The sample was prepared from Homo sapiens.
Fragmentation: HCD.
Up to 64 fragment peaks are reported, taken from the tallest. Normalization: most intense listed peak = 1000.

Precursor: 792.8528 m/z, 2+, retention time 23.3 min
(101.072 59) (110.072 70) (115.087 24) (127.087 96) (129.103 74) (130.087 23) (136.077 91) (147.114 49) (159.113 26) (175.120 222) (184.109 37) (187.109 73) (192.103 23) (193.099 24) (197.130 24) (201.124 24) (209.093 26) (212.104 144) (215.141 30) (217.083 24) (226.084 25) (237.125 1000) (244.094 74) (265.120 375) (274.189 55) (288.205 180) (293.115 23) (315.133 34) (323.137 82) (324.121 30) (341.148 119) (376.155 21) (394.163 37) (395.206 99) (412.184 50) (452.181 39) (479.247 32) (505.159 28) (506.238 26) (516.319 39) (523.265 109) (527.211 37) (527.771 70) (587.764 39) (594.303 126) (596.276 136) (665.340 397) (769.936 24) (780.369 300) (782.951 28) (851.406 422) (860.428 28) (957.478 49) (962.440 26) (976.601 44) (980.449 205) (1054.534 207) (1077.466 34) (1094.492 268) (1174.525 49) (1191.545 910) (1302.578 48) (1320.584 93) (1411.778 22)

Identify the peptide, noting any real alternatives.
TYEPNEADAAQGYR
Match probability: 0.99

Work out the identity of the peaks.
mz,ion
101.072,Q immonium
136.077,Y immonium
175.120,y1
184.109,internal-PN-28
212.104,internal-PN
226.084,internal-NE-18
237.125,a2
244.094,internal-NE
265.120,b2
293.115,internal-YE
315.133,internal-NEA
323.137,internal-EPN-18
341.148,internal-EPN
376.155,b3-18
394.163,b3
395.206,y3
412.184,internal-PNEA
506.238,y4-17
523.265,y4
527.211,internal-PNEAD
587.764,y11-17^2+
594.303,y5
596.276,y11^2+
665.340,y6
780.369,y7
851.406,y8
962.440,y9-18
980.449,y9
1077.466,y10-17
1094.492,y10
1174.525,y11-17
1191.545,y11
1302.578,y12-18
1320.584,y12

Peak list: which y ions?
y1, y3, y4, y5, y6, y7, y8, y9, y10, y11 and y12.

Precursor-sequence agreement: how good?
Using the theoretical m/z of 792.8499, one obtains an error of +3.7 ppm.